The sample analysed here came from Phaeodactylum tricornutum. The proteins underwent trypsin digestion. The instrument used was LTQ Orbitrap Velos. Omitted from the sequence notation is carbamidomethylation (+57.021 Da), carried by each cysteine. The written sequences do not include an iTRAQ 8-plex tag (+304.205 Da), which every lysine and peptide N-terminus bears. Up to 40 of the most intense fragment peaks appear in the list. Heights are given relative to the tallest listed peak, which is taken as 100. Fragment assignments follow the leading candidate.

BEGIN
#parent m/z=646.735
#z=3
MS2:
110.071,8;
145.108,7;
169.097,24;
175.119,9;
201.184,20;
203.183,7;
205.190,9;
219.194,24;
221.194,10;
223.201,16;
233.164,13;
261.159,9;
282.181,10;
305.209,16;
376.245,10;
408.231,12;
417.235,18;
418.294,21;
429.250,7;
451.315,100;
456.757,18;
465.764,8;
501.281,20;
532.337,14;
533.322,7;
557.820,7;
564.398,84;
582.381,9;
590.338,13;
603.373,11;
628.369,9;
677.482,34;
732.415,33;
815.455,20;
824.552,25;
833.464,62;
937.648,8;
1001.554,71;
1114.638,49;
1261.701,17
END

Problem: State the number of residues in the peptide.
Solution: The peptide has 12 residues.

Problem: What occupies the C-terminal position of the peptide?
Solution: Residue: lysine (K).

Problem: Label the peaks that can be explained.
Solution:
- 169.097: int PA
- 233.164: int LF-CO
- 261.159: int LF
- 282.181: int PAL
- 305.209: whole tag
- 418.294: b1
- 429.250: int PALF
- 451.315: y1
- 532.337: b2
- 564.398: y2
- 603.373: b3
- 677.482: y3
- 732.415: b4
- 815.455: b5-H2O
- 824.552: y4
- 833.464: b5
- 1001.554: b7
- 1114.638: b8
- 1261.701: b9

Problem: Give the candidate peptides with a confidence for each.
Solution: LNAETPALFLLK
Probability: 99%

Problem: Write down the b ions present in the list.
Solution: b1, b2, b3, b4, b5, b7, b8 and b9.